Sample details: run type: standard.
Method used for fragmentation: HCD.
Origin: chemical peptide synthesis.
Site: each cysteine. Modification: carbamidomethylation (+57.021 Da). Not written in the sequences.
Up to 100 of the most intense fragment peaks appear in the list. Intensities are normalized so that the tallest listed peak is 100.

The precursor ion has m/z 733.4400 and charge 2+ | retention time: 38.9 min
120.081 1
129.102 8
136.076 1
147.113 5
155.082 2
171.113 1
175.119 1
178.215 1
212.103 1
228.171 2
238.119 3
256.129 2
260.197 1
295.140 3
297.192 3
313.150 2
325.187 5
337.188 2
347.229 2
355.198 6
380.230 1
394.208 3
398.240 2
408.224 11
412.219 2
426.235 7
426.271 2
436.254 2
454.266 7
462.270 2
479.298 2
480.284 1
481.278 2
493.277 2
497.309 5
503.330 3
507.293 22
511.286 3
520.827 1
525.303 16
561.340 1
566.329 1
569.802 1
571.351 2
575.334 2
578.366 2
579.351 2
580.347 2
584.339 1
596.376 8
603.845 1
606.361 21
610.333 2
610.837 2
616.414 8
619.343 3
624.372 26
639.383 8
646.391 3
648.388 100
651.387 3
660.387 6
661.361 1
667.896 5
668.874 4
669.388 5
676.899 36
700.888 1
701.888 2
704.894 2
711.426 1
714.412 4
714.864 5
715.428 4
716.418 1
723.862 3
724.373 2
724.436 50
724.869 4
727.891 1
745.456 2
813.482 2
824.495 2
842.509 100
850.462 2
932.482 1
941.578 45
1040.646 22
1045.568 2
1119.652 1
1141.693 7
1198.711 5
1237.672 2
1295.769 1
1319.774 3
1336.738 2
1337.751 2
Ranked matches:
  LGPGTVVPELRSLK - 0.99
Mods: none
Formula: C66H116N18O19
Calculated mass: 1464.8664 Da
Intensity explained: 85%
Cleavages seen: 13 of 13
Annotation:
129.102	y1-H2O
147.113	y1
155.082	GP internal
171.113	b2
212.103	GPG internal
238.119	PGT-H2O internal
256.129	PGT internal
260.197	y2
297.192	a4
313.150	GPGT internal
325.187	b4
347.229	y3
355.198	PGTV internal
398.240	a5
408.224	b5-H2O
426.235	b5
454.266	PGTVV internal
497.309	a6
503.330	y4
507.293	b6-H2O
520.827	y9++
525.303	b6
571.351	y10++
596.376	a7
603.845	b12++
606.361	b7-H2O
616.414	y5
624.372	b7
639.383	y12-H2O++
648.388	y12++
651.387	b13-H2O++
660.387	b13++
667.896	y13-H2O++
676.899	y13++
724.436	prec-H2O++
745.456	y6
824.495	y7-H2O
842.509	y7
850.462	b9
941.578	y8
1040.646	y9
1119.652	b11
1141.693	y10
1198.711	y11
1295.769	y12
1319.774	b13